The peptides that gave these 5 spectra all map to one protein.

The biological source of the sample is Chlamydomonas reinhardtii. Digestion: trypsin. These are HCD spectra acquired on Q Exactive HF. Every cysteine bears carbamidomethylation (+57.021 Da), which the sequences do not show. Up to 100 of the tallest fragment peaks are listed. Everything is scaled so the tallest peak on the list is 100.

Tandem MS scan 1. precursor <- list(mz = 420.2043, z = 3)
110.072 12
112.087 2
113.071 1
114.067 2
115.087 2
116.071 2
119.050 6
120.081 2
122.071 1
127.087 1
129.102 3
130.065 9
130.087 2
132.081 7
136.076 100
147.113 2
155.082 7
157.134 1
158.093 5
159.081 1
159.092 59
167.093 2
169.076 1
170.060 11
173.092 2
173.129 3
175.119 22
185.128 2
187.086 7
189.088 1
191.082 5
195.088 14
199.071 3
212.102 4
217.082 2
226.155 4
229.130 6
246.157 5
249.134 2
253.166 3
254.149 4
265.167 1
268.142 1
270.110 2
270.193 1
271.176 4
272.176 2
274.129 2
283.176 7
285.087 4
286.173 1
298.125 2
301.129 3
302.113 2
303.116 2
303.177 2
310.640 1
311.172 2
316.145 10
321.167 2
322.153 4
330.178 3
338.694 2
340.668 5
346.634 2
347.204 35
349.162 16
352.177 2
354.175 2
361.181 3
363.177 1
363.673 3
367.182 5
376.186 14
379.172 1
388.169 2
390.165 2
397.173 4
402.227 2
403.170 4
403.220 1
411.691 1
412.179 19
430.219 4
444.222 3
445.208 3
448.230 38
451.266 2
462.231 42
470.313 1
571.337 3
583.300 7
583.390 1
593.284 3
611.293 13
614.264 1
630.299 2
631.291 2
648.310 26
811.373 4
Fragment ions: y1 = 175.119, y2 = 246.157, y3 = 347.204, y4 = 462.231, y5 = 648.310, y6 = 811.373, b2 = 195.088, b4 = 349.162, b5 = 448.230, b6 = 611.293, y1-NH3 = 158.093, y2-NH3 = 229.130, y3-NH3 = 330.178, y4-H2O = 444.222, y4-NH3 = 445.208, y5-H2O = 630.299, y5-NH3++ = 316.145, b3-H2O = 274.129, b5-H2O = 430.219, b6-H2O = 593.284, a2 = 167.093, a4 = 321.167, a6 = 583.300, int(GP-CO) = 127.087, int(GP) = 155.082, int(TA) = 173.092, int(DT-CO) = 189.088, int(DT-H2O) = 199.071, int(GPG) = 212.102, int(DT) = 217.082, int(PGV) = 254.149, int(WD) = 302.113, int(GPGV) = 311.172, immonium H = 110.072, immonium R-NH3 = 112.087, immonium Y = 136.076, immonium W = 159.092
Likeliest peptide: HGPGVYWDTAR
Conf.: almost certain, 99%

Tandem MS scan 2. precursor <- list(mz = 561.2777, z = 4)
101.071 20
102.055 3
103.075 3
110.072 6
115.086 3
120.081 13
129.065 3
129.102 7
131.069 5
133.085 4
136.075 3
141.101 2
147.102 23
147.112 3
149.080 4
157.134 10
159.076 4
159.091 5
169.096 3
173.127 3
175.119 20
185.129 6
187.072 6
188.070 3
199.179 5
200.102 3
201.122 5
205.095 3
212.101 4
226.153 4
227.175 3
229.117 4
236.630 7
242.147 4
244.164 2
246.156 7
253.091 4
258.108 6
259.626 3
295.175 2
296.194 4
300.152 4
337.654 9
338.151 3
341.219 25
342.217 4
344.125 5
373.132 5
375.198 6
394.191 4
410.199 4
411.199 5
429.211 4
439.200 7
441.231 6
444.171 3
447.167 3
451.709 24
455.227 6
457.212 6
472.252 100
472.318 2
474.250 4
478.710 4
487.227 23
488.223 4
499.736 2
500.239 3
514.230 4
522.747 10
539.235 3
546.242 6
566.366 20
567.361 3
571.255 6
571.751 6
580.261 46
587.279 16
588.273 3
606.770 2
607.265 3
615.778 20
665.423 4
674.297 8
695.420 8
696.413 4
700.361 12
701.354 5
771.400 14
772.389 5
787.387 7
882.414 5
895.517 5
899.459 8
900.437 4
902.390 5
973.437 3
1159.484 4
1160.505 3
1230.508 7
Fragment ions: y1 = 175.119, y3 = 375.198, y4 = 472.252, y4++ = 236.630, y5 = 587.279, y6 = 700.361, y7 = 771.400, y8 = 899.459, b2 = 253.091, b5 = 546.242, b6 = 674.297, b6++ = 337.654, b7 = 787.387, b7++ = 394.191, b8++ = 451.709, b9 = 973.437, b9++ = 487.227, b10++ = 522.747, b11++ = 580.261, b12++ = 615.778, y4-NH3 = 455.227, y8-H2O++ = 441.231, b9-NH3++ = 478.710, b10-NH3++ = 514.230, b11-H2O++ = 571.255, b11-NH3++ = 571.751, b12-H2O++ = 606.770, b12-NH3++ = 607.265, int(PA-CO) = 141.101, int(AI-CO) = 157.134, int(DA-CO) = 159.076, int(PA) = 169.096, int(AI) = 185.129, int(DA) = 187.072, int(QA) = 200.102, int(LD-CO) = 201.122, int(LD) = 229.117, int(DAA) = 258.108, int(VQL) = 341.219, int(DAAD) = 373.132, immonium Q = 101.071, immonium E = 102.055, immonium H = 110.072
Likeliest peptide: DHHGVQLDAADAIQAIDPAER
Conf.: almost certain, 99%

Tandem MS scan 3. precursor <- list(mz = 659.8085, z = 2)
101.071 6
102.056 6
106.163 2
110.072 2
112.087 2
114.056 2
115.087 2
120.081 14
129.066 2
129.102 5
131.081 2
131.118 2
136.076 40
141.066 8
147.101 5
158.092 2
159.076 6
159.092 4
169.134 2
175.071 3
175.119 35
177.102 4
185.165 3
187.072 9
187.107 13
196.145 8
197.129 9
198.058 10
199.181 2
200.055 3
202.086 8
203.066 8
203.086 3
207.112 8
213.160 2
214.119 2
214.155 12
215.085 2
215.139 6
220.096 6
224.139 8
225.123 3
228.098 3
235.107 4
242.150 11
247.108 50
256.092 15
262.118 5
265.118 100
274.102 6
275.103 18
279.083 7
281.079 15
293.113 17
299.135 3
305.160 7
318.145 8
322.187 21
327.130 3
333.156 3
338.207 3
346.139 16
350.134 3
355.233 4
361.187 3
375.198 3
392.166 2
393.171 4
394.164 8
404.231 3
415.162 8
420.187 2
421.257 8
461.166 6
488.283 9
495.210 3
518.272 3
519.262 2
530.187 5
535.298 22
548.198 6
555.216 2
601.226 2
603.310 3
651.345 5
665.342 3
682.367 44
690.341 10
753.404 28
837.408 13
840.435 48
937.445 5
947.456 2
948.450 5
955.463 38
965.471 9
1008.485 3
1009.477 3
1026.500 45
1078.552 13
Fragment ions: y1 = 175.119, y2 = 322.187, y3 = 421.257, y4 = 535.298, y5 = 682.367, y6 = 753.404, y7 = 840.435, y8 = 955.463, y9 = 1026.500, b2 = 293.113, y1-NH3 = 158.092, y2-NH3 = 305.160, y3-NH3 = 404.231, y4-NH3 = 518.272, y5-NH3 = 665.342, y8-H2O = 937.445, y9-H2O = 1008.485, y9-NH3 = 1009.477, b2-H2O = 275.103, b3-H2O = 346.139, b4-H2O = 461.166, b5-H2O = 548.198, a1 = 102.056, a2 = 265.118, int(SA-CO) = 131.081, int(SA-H2O) = 141.066, int(SA) = 159.076, int(DS-CO) = 175.071, int(AD) = 187.072, int(DS) = 203.066, int(YA-CO) = 207.112, int(NV) = 214.119, int(YA) = 235.107, int(ADS-H2O) = 256.092, int(FN) = 262.118, int(ADS) = 274.102, int(AFN) = 333.156, int(YAD) = 350.134, int(FNV) = 361.187, int(SAFN) = 420.187, immonium R-NH3 = 112.087, immonium F = 120.081, immonium Y = 136.076
Likeliest peptide: EYADSAFNVFR
Conf.: almost certain, 99%
Another precursor seems to contribute: QLLQFSDIAER, 2+, precursor 660.35. Ions: b2 = 242.150, b3 = 355.233, y3 = 375.198, y4 = 488.283, y5 = 603.310, y6 = 690.341, y7 = 837.408, y8 = 965.471, y9 = 1078.552

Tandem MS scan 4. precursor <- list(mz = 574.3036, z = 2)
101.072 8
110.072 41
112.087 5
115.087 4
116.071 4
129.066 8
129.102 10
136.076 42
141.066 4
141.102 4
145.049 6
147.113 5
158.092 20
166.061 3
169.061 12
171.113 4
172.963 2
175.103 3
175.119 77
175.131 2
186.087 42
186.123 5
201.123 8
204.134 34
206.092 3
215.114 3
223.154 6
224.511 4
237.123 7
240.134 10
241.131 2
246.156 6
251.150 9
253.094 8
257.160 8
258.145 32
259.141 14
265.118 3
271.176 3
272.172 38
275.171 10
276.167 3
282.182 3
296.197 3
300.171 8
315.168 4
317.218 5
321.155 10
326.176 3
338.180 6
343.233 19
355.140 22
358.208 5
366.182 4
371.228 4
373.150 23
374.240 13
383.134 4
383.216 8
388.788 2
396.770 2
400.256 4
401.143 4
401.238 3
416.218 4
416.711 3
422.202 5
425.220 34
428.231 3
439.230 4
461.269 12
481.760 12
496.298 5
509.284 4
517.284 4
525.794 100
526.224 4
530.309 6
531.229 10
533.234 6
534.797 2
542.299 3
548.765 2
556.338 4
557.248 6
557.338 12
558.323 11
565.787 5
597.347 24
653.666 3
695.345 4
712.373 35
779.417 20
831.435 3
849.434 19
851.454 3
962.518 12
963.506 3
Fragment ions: y1 = 175.119, y2 = 246.156, y3 = 383.216, y4 = 496.298, y5 = 597.347, y6 = 712.373, y7 = 849.434, y7++ = 425.220, y8 = 962.518, y8++ = 481.760, b2 = 186.087, y6-NH3 = 695.345, y7-H2O++ = 416.218, y7-NH3++ = 416.711, b2-NH3 = 169.061, a2 = 158.092, a3 = 271.176, precursor-NH3++ = 565.787, immonium Q = 101.072, immonium H = 110.072, immonium R-NH3 = 112.087
Likeliest peptide: GQLHDTLHAR
Conf.: almost certain, 99%

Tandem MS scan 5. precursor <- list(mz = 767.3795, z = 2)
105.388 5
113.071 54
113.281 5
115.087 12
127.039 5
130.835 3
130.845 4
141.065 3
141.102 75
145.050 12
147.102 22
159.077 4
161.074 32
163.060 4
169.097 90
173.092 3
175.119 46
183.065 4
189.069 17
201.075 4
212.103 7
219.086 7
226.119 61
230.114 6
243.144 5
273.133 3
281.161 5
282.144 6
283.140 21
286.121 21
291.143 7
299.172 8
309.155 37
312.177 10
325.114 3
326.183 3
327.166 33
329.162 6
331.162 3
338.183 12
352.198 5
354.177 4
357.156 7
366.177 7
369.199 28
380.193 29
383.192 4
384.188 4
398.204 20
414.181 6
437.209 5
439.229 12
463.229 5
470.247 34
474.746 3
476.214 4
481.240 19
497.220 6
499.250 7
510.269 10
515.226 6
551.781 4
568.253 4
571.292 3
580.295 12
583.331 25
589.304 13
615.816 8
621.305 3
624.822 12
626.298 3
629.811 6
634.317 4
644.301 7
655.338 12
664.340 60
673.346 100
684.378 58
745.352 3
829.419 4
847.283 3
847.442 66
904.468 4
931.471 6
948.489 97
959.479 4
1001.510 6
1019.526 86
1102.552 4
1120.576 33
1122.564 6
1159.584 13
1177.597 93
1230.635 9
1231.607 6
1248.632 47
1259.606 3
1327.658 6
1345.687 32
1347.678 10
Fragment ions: y1 = 175.119, y2 = 312.177, y3 = 369.199, y4 = 470.247, y5 = 583.331, y6 = 684.378, y7 = 847.442, y8 = 948.489, y8++ = 474.746, y9 = 1019.526, y9++ = 510.269, y10 = 1120.576, y11 = 1177.597, y11++ = 589.304, y12 = 1248.632, y12++ = 624.822, y13 = 1345.687, y13++ = 673.346, b2 = 189.069, b3 = 286.121, b4 = 357.156, b5 = 414.181, b6 = 515.226, y8-NH3 = 931.471, y9-H2O = 1001.510, y10-H2O++ = 551.781, y11-H2O = 1159.584, y11-H2O++ = 580.295, y12-NH3 = 1231.607, y12-H2O++ = 615.816, y13-H2O++ = 664.340, b6-H2O = 497.220, b7-H2O = 568.253, a2 = 161.074, a4 = 329.162, int(GT-H2O) = 141.065, int(PA-CO) = 141.102, int(GT) = 159.077, int(PA) = 169.097, int(TA) = 173.092, int(AGT-H2O) = 212.103, int(PAG) = 226.119, int(AGT) = 230.114, int(PAGT) = 327.166, int(GTAT) = 331.162, int(PAGTA) = 398.204, int(PAGTAT) = 499.250
Likeliest peptide: GMPAGTATYTLTGHR
Conf.: almost certain, 99%

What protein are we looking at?
Flagellar radial spoke protein 1 (RSP1, Q27YU0).

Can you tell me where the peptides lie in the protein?
GQLHDTLHAR (42-51), DHHGVQLDAADAIQAIDPAER (193-213), EYADSAFNVFR (456-466), HGPGVYWDTAR (656-666), GMPAGTATYTLTGHR (698-712).

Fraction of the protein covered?
8% of the sequence (68 out of 814 residues).